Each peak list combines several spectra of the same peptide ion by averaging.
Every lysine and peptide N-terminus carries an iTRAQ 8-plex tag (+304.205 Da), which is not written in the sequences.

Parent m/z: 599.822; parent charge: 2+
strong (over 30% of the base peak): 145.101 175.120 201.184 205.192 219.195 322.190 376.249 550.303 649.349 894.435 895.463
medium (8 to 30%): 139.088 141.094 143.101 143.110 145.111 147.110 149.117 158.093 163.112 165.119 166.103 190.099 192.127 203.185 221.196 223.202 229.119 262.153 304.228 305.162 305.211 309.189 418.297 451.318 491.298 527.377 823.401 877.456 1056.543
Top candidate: ATGDVEFR (prob. 99%)
Mods: only the fixed ones
Calculated mass: 1197.6297 Da
Intensity explained: 34%
Order taken from the database: T2-D4, V5-E6
Matched peaks: 158.093 = y1-NH3, 175.120 = y1, 305.162 = y2-NH3, 305.211 = whole tag, 322.190 = y2, 376.249 = b1, 550.303 = y4, 649.349 = b4, 823.401 = y7, 877.456 = b6

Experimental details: The sample material stems from Escherichia coli. Frag. method: HCD.